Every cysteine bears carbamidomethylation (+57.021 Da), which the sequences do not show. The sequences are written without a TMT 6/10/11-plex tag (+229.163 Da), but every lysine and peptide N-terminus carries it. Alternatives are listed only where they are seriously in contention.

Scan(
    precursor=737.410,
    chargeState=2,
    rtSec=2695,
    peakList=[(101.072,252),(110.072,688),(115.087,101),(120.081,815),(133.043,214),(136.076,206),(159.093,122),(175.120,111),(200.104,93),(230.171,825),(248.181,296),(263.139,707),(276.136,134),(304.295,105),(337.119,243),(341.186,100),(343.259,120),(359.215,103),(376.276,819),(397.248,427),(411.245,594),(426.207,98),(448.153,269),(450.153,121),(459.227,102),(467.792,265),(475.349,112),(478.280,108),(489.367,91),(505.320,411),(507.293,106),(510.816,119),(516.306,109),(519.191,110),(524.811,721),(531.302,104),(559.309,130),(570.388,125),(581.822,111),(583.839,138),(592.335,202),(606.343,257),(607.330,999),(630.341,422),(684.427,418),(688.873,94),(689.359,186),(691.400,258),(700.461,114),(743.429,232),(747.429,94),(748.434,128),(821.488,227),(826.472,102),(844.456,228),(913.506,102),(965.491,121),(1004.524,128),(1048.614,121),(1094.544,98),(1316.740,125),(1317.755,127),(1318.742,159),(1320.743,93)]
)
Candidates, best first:
  VIQNHLNYPF, 0.98
PTMs: only the fixed ones | Elemental formula: C67[13C]4H105N16[15N]O17 | Matched intensity: 41% | Bond coverage: 6 of 9 | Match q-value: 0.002 | From protein: Nidogen-2 (Nid2, B5DFC9) | Measured neutral mass: 1472.805 Da | Residues whose order the peaks leave open: V1-Q3, P9-F10
Peak identities: 101.072 immonium Q, 110.072 immonium H, 120.081 immonium F, 136.076 immonium Y, 230.171 cleaved tag, 263.139 y2, 411.245 b5 2+, 426.207 y3, 467.792 b6 2+, 524.811 b7 2+, 570.388 b3, 606.343 b8 2+, 684.427 b4, 821.488 b5, 1048.614 b7

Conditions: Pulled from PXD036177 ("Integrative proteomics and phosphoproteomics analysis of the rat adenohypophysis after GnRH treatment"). The sample originates from Rattus norvegicus. Protein digestion was performed with trypsin. Fragmentation was carried out by HCD, with Q Exactive HF as the instrument.